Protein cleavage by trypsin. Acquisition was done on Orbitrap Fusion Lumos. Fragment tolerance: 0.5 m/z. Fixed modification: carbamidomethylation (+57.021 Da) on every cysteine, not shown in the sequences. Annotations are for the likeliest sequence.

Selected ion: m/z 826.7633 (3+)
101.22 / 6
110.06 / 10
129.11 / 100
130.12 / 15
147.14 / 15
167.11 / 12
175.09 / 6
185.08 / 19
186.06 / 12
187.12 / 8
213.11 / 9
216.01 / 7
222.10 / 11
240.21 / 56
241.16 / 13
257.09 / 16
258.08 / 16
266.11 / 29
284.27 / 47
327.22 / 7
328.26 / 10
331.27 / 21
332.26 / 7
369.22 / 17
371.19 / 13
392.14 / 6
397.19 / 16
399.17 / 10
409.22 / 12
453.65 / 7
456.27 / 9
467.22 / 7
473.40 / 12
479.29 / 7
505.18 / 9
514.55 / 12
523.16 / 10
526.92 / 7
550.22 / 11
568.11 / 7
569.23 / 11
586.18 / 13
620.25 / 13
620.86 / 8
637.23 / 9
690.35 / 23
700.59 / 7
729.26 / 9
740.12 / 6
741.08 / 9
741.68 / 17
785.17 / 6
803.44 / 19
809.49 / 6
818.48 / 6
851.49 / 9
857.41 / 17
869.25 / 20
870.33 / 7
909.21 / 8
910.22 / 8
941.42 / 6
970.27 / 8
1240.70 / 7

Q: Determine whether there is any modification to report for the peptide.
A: The answer is no.

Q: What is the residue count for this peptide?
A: Residues: 22.

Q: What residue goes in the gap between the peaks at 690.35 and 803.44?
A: A difference of 113.09 is observed; it matches leucine or isoleucine (L/I), residue mass 113.08.

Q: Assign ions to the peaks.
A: 147.14 is y1, 331.27 is y3, 690.35 is y6, 803.44 is y7, 514.55 is y9++, 371.19 is b7++, 129.11 is y1-H2O, 240.21 is b2-H2O, 851.49 is b8-H2O, 327.22 is a3, 620.25 is y11++ or b11++, 110.06 is imm(H)

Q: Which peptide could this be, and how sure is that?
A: EKPSVISQQELPDSHLTEEALK
Conf.: 99%

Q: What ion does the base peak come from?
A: The signal at m/z 129.11 is annotated y1-H2O: the last residue (K), charge 1+ after loss of water.